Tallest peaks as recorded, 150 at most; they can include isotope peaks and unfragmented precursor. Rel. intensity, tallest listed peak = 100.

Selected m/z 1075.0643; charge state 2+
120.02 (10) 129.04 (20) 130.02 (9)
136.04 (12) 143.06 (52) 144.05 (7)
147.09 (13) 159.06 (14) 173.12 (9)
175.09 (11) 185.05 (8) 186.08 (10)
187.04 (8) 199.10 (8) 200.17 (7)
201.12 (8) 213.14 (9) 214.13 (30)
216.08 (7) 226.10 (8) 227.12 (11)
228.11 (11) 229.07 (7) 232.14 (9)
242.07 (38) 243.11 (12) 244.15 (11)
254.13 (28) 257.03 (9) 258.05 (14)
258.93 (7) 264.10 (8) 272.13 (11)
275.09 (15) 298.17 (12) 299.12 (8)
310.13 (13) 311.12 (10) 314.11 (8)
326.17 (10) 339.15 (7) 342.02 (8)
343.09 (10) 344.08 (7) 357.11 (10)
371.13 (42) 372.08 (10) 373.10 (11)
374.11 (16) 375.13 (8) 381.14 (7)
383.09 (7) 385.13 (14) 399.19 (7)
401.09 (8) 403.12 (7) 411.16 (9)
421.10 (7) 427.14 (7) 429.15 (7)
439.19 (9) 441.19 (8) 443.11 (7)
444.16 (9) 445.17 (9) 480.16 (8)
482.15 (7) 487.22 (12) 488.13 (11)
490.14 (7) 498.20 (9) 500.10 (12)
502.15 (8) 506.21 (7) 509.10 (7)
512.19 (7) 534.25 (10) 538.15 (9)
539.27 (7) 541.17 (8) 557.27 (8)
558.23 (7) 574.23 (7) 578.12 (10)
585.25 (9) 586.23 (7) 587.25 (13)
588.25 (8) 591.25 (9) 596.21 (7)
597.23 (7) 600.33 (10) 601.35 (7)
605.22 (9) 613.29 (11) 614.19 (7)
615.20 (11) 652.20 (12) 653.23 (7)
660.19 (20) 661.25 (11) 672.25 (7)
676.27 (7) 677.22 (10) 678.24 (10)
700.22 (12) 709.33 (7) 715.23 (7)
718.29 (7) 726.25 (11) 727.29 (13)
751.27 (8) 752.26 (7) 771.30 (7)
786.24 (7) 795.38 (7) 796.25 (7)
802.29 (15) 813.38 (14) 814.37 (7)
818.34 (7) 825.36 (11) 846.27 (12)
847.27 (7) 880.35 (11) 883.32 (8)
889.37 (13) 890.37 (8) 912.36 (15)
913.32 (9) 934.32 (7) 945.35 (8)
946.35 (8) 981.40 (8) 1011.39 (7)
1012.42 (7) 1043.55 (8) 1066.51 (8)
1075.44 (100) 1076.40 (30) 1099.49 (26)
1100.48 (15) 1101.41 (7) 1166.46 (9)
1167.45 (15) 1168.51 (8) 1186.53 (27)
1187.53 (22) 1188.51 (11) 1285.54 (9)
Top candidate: (cam)-LAEYGSWVSPISSDLLVQK
Estimated confidence: more likely than not
Neutral mass: 2148.114 Da
Fragment assignments: y1-H2O = 129.04, immonium Y = 136.04, a1 = 143.06, y1 = 147.09, immonium W = 159.06, a2 = 214.13, b2 = 242.07, y2-H2O = 257.03, y2-NH3 = 258.05, y2 = 275.09, a3 = 343.09, y3-NH3 = 357.11, b3 = 371.13, b3 isotope = 372.08, y3 = 374.11, y4 = 487.22, b5 = 591.25, y5 = 600.33, b6-H2O = 660.19, b6-H2O isotope = 661.25, b6 = 678.24, y6 = 715.23, y7 = 802.29, b7-H2O = 846.27, y8 = 889.37, y8 isotope = 890.37, b8-H2O = 945.35, y10 = 1099.49, y10 isotope = 1100.48, y11 = 1186.53, y11 isotope = 1187.53, y12 = 1285.54

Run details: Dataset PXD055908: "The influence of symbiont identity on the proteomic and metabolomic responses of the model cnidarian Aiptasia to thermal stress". The analysed material came from Exaiptasia diaphana. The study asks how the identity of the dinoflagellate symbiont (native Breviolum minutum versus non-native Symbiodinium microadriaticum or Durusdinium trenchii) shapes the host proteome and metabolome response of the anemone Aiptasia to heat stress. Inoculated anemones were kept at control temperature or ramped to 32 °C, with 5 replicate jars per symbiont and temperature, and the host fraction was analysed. Sample details: material: host tissue fraction (symbionts removed). The proteins were cleaved with trypsin. How were the spectra acquired? On Orbitrap Fusion Lumos, using HCD. Low-resolution MS/MS; allow 0.5 m/z on fragment masses.